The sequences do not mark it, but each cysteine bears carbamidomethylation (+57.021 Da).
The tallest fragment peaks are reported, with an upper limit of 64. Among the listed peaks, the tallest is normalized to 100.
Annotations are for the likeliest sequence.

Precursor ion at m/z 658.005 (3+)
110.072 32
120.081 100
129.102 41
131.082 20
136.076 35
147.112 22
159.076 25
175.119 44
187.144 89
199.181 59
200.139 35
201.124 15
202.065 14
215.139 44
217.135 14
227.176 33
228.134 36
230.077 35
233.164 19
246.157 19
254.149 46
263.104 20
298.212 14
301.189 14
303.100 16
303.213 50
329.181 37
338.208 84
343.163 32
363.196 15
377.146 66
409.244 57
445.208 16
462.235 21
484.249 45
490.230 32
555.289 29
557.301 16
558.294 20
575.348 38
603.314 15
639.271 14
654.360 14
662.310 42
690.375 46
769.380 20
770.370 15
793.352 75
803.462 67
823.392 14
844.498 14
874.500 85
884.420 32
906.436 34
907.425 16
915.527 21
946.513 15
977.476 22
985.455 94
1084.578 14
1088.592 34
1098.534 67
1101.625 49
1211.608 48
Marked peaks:
* 120.081 = Imm-F
* 985.455 = y9
* 1098.534 = y10
* 377.146 = FDN internal
* 1211.608 = y11
* 254.149 = b3-H2O
* 484.249 = y4
* 129.102 = y1-H2O
* 329.181 = y3-H2O
* 1088.592 = b10
* 884.420 = y8
* 490.230 = IFDN internal
* 110.072 = Imm-H
* 343.163 = DNI internal
* 555.289 = y5
* 159.076 = b2
* 147.112 = y1
* 131.082 = a2
* 769.380 = y7
* 654.360 = y6
Top candidate: GTIFDNILITDDVAHAEK
Probability: 99%
Could also be: none close
Modified residues: none | Elemental formula: C87H138N22O30 | Calculated mass: 1970.9949 Da | Explained intensity: 37% | Neutral mass: 1970.993 Da | Specificity: one end was not made by the enzyme | Residues the ladder does not order: G1-T2, I3-I7, H15-E17

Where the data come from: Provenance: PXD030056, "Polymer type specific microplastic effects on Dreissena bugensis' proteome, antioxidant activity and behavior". The sample was sourced from Dreissena rostriformis bugensis. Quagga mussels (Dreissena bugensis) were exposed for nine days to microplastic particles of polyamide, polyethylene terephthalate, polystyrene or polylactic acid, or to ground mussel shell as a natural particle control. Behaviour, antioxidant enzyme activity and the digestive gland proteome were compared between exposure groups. Digestive gland lysed in urea/thiourea/CHAPS buffer, sonicated, reduced, alkylated and trypsin-digested in solution; nano-LC on PepMap C18 (50 cm) with 170 min gradient; Q Exactive HF-X data-dependent acquisition, top 15. Experimental condition: material: digestive gland. Proteolysis: trypsin. Source instrument: Q Exactive HF-X.